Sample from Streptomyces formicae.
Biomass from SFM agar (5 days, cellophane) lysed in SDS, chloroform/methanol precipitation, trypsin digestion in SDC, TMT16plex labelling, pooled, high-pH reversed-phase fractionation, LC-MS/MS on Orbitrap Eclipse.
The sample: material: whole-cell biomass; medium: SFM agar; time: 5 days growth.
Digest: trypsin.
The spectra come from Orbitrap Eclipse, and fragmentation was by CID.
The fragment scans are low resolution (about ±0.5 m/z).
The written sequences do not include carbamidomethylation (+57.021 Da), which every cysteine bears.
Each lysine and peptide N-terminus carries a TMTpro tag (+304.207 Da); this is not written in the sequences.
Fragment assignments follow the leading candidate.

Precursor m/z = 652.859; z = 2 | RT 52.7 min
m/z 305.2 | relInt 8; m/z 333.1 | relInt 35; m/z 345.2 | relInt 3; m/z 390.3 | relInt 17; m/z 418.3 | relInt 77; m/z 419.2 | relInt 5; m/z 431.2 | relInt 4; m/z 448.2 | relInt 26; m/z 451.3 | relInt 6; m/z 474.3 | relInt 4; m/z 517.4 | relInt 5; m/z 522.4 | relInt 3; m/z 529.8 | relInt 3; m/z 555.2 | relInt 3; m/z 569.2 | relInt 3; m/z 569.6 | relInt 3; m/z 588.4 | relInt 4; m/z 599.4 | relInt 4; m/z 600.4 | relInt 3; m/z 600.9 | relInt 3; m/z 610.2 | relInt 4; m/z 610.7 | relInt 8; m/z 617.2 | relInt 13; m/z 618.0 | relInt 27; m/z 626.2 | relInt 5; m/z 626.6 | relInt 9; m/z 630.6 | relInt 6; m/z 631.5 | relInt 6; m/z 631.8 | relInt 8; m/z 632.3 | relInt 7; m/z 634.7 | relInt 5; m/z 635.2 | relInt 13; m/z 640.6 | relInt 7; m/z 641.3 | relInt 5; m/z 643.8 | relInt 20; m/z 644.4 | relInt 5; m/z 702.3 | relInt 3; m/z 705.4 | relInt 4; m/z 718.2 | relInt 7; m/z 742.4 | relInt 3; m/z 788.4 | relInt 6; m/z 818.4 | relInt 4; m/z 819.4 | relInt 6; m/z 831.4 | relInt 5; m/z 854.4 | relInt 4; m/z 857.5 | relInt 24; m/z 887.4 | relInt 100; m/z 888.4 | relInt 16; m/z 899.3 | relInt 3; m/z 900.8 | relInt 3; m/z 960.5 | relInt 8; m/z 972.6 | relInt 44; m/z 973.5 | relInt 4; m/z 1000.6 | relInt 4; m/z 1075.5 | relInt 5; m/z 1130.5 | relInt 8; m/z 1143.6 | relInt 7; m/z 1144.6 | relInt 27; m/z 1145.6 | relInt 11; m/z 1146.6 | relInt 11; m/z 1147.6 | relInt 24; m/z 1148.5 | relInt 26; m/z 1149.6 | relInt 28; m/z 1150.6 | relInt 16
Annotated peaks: y7 (788.4) | y8 +V (887.4) | b1 +L (418.3) | b2 +V (517.4) | b8 (1130.5) | y5-H2O (569.2) | a1 (390.3) | parent-H2O++ (643.8) | b1 13C (419.2) | y8 13C (888.4)
Proposed peptide: LVNSEEPGR
How sure: 90%
Chemical formula: C49[13C]7H94N14[15N]2O19 | Explained intensity: 33% | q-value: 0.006 | Species: Streptomyces formicae